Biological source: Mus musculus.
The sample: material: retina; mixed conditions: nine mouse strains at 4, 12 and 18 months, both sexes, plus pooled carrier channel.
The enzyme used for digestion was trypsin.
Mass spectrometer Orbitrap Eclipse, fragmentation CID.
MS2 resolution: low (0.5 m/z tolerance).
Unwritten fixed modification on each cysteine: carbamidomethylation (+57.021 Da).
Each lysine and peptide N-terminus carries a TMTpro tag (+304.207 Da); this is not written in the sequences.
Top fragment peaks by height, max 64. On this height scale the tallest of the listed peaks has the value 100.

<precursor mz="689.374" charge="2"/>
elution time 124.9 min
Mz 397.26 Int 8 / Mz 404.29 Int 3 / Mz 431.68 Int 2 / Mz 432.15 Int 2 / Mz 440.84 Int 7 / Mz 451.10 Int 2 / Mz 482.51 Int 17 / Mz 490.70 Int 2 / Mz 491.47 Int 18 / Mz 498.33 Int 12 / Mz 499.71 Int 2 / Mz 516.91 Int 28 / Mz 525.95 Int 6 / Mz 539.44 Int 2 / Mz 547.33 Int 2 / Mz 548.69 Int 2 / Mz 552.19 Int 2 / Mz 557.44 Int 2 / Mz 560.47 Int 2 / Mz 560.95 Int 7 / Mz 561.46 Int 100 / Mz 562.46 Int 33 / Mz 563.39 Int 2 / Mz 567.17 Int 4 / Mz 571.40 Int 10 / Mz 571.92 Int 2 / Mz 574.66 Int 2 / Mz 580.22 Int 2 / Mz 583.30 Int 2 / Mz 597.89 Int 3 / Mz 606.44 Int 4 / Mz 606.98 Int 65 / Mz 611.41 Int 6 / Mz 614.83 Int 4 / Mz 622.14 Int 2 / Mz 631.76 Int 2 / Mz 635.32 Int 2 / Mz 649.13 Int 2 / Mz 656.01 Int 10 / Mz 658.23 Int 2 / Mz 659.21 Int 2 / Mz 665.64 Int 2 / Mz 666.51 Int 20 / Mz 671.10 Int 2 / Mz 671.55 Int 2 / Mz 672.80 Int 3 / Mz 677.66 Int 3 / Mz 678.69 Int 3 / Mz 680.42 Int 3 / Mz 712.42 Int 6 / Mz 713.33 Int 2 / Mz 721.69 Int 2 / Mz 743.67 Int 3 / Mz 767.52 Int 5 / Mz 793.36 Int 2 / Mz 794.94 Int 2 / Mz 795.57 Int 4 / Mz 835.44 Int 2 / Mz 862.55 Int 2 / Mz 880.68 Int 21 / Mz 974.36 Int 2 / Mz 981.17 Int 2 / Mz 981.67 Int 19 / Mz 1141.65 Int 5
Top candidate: VYVTLTCAF [confident]
Modified residues: only the fixed ones
Elemental formula: C58[13C]7H101N11[15N]2O17S
Explained intensity: 22%
Bond coverage: 6 of 8
Fragment ions:
* 880.68 = b(5)
* 666.51 = b(3)
* 981.67 = b(6)
* 498.33 = y(4)
* 397.26 = y(3)
* 712.42 = y(6)
* 611.41 = y(5)
* 767.52 = b(4)
* 1141.65 = b(7)
* 404.29 = b(1)
* 680.42 = precursor-H2O++
* 539.44 = a(2)
* 713.33 = y(6) M+1